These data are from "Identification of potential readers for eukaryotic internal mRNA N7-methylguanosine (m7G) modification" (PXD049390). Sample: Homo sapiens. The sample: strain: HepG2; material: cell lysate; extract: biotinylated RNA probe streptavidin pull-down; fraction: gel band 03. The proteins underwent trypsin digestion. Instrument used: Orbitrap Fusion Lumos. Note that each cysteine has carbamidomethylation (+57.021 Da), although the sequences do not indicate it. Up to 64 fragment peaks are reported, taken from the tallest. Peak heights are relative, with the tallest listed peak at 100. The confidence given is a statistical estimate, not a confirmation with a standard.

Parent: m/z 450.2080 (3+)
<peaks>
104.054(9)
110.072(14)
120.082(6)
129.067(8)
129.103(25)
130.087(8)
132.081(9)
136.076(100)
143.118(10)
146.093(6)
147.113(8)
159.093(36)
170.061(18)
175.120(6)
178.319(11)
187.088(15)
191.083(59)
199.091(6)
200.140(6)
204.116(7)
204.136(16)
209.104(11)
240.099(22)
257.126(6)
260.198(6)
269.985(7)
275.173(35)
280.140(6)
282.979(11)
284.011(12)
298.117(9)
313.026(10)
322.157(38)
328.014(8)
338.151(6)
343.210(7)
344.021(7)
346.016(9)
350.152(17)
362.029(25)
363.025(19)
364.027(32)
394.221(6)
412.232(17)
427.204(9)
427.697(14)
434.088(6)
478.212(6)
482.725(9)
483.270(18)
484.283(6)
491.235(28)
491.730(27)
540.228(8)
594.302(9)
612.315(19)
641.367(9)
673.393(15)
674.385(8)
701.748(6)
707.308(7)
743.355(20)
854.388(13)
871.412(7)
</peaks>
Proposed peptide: YWQQMEAHAGK (near certain)
Molecular formula: C60H85N17O17S
Theoretical neutral mass: 1347.6030 Da
Precursor error: -0.6 ppm
Share of listed intensity explained: 56%
Bonds covered: 9 of 10
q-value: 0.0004
Protein: Zinc finger CCCH domain-containing protein 7B (ZC3H7B, Q9UGR2)
Neutral mass: 1347.602 Da
Order not shown by the fragments: Y1-W2
Peak assignments:
<peaks>
104.054(9) imm M
110.072(14) imm H
120.082(6) unknown
129.067(8) internal AG
129.103(25) y1-18
130.087(8) y1-17
132.081(9) unknown
136.076(100) imm Y
143.118(10) unknown
146.093(6) unknown
147.113(8) y1
159.093(36) imm W
170.061(18) unknown
175.120(6) unknown
178.319(11) unknown
187.088(15) unknown
191.083(59) unknown
199.091(6) unknown
200.140(6) unknown
204.116(7) unknown
204.136(16) y2
209.104(11) internal AH
240.099(22) unknown
257.126(6) internal QQ
260.198(6) unknown
269.985(7) unknown
275.173(35) y3
280.140(6) internal AHA
282.979(11) unknown
284.011(12) unknown
298.117(9) unknown
313.026(10) unknown
322.157(38) a2
328.014(8) unknown
338.151(6) internal EAH
343.210(7) unknown
344.021(7) unknown
346.016(9) unknown
350.152(17) b2
362.029(25) unknown
363.025(19) unknown
364.027(32) unknown
394.221(6) y4-18
412.232(17) y4
427.204(9) y8-18^2+
427.697(14) y8-17^2+
434.088(6) unknown
478.212(6) b3
482.725(9) unknown
483.270(18) y5
484.283(6) unknown
491.235(28) y9-18^2+
491.730(27) y9-17^2+
540.228(8) unknown
594.302(9) y6-18
612.315(19) y6
641.367(9) unknown
673.393(15) unknown
674.385(8) unknown
701.748(6) unknown
707.308(7) unknown
743.355(20) y7
854.388(13) y8-17
871.412(7) y8
</peaks>